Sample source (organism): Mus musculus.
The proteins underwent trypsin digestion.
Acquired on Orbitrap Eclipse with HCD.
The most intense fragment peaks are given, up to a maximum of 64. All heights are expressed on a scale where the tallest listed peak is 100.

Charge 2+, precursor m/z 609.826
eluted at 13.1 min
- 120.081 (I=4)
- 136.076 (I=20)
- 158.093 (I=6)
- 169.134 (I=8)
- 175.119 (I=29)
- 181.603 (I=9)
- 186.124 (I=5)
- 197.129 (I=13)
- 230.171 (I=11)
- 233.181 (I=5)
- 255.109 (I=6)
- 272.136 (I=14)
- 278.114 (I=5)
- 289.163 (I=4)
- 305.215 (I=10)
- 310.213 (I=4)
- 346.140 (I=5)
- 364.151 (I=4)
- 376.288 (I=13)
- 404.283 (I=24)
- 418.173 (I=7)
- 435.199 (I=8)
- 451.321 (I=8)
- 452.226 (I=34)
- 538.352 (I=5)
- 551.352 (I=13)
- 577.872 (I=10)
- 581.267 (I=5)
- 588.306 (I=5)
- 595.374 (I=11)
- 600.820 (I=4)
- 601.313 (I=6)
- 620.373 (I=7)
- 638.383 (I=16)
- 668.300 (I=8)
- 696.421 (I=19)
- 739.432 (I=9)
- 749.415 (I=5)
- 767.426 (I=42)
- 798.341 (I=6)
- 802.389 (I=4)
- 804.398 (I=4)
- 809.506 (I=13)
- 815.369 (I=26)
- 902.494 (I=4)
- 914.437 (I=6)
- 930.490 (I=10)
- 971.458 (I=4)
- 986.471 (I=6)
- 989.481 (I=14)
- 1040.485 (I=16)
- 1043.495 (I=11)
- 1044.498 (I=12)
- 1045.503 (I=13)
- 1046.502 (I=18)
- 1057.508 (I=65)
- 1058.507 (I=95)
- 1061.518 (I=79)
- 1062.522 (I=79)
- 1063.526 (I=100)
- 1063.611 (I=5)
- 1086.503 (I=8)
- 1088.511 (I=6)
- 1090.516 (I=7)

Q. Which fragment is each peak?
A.
  767.426 b4
  452.226 y3
  175.119 y1
  815.369 y6
  404.283 b1
  136.076 imm. Y
  638.383 b3
  272.136 y2-NH3
  551.352 b2
  376.288 a1
  305.215 intact tag
  930.490 b5
  739.432 a4
  435.199 y3-NH3
  668.300 y5
  620.373 b3-H2O
  158.093 y1-NH3
  798.341 y6-NH3
  601.313 parent-NH3++
  581.267 y4
  749.415 b4-H2O
  346.140 internal-FSE-H2O
  902.494 a5
  364.151 internal-FSE
  600.820 parent-H2O++
  289.163 y2
  120.081 imm. F

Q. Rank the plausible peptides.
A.
1) [+304.2071]-VFSEYNR, probability 99%